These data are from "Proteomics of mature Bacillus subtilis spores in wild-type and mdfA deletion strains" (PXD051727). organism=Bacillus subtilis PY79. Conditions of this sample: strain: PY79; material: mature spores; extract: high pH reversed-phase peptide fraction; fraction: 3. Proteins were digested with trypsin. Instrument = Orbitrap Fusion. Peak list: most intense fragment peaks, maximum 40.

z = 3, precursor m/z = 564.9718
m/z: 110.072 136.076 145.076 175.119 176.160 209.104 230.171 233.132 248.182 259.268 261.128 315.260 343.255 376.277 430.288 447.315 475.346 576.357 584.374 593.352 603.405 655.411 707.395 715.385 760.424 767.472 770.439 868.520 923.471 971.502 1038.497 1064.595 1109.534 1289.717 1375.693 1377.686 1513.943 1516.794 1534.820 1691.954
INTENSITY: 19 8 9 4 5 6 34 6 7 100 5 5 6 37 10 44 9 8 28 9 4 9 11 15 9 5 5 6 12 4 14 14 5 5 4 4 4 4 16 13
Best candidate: (+229.16)-LSYNTDDAHAK(+229.16), 99%
PTMs: a TMT 6/10/11-plex tag on the N-terminus and a TMT 6/10/11-plex tag on K11 | Elemental formula: C68[13C]8H119N17[15N]2O24 | Precursor error: +3.0 ppm | Protein: Oligopeptide-binding protein OppA (oppA, P24141) | Protein positions: 393-403 | Order taken from the database: T5-D6
Fragment annotation: 110.072 = immonium H | 136.076 = immonium Y | 209.104 = internal AH | 230.171 = intact tag | 315.260 = a(1) | 343.255 = b(1) | 376.277 = y(1) | 430.288 = b(2) | 447.315 = y(2) | 584.374 = y(3) | 593.352 = b(3) | 655.411 = y(4) | 707.395 = b(4) | 770.439 = y(5) | 923.471 = b(6) | 1038.497 = b(7) | 1109.534 = b(8)